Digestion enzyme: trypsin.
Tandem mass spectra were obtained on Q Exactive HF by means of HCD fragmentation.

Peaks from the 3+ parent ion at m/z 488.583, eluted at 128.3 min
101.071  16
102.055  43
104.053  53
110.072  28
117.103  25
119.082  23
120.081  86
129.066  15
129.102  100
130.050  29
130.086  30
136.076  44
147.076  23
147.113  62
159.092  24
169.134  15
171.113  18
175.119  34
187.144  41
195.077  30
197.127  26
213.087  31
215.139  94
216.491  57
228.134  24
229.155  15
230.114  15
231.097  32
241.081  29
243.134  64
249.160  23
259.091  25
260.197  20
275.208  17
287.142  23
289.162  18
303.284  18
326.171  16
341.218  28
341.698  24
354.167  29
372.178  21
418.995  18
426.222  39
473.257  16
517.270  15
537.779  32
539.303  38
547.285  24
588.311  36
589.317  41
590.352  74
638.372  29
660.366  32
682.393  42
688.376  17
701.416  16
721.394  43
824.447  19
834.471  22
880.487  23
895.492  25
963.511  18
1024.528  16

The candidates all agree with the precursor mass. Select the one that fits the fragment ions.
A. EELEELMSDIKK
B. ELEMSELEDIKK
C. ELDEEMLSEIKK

(A)
b and y ions with a match: 8 for A, 4 for B and 3 for C.

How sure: 99%
Fragment assignments: y1-H2O = 129.10, y5 = 590.35, y1 = 147.11, imm(M) = 104.05, a1 = 102.06, y6 = 721.39, a2 = 231.10, y9-H2O^2 = 537.78, y1-NH3 = 130.09, b2-H2O = 241.08, b3-H2O = 354.17, b2 = 259.09, y7 = 834.47, b3 = 372.18, y8 = 963.51, y2 = 275.21, y8-H2O^2 = 473.26
Probably mixed in: VQTLEAWVIHGGR (3+), giving y1 = 175.12, b2 = 228.13, y3 = 289.16, y4 = 426.22, y5 = 539.30, y6 = 638.37, y7 = 824.45, y8 = 895.49, y9 = 1024.53